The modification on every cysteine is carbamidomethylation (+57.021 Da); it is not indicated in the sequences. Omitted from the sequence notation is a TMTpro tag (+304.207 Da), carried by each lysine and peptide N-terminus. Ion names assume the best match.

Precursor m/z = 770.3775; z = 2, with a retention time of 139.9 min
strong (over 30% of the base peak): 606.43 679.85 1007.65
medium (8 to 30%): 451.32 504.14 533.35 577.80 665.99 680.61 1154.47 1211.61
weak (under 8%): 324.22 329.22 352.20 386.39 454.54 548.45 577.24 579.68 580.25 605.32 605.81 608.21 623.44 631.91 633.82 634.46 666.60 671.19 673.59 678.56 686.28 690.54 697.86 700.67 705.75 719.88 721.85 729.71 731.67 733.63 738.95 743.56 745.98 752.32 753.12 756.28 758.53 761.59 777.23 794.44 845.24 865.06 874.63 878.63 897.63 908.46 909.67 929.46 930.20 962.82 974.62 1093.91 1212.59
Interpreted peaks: [(329.22, "y2"), (533.35, "y4"), (908.46, "b4"), (1007.65, "b5"), (1154.47, "b6"), (1211.61, "b7"), (1212.59, "b7 isotope")]
Possible peptides:
1. YYNYVFGFY	99%
Monoisotopic mass: 1538.7407 Da | Error: -0.1 ppm | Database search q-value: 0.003 | Protein: Beta-hexosaminidase subunit beta (Hexb, P20060) | Measured neutral mass: 1538.740 Da | Cleavage: one end was not made by the enzyme

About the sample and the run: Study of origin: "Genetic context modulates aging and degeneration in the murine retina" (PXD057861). The sample originates from Mus musculus. Recorded for this sample: material: retina; mixed conditions: nine mouse strains at 4, 12 and 18 months, both sexes, plus pooled carrier channel. Proteolysis was carried out with trypsin. Precursors were fragmented using CID; instrument: Orbitrap Eclipse. Expect fragment mass errors of up to 0.5 m/z.